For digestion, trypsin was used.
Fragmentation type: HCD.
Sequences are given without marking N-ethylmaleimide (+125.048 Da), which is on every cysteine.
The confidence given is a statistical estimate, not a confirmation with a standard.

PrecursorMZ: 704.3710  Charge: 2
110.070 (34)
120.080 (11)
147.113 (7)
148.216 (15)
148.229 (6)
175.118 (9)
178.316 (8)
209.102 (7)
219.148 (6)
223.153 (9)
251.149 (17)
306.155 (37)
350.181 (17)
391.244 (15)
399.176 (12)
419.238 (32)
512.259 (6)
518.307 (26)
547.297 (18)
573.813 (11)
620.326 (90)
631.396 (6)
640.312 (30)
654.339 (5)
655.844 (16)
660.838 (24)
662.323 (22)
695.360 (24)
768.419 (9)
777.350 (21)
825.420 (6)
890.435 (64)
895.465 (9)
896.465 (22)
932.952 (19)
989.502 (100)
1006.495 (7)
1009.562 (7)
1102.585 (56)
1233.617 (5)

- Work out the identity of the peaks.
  [(175.118, "y1 +R"), (547.297, "y4 +SWV"), (662.323, "y5 +D"), (777.350, "y6 +D"), (890.435, "y7 +I"), (989.502, "y8 +V"), (1102.585, "y9 +L"), (620.326, "y10(2+) +H"), (655.844, "y11(2+) +A"), (306.155, "b3 +PAH"), (419.238, "b4 +L"), (518.307, "b5 +V"), (631.396, "b6 +I"), (1233.617, "b11"), (391.244, "a4"), (695.360, "precursor-H2O(2+)"), (209.102, "internal AH"), (223.153, "internal HL-CO"), (251.149, "internal HL"), (110.070, "imm H")]

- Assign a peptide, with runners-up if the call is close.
  PAHLVIDDSWVR [secure]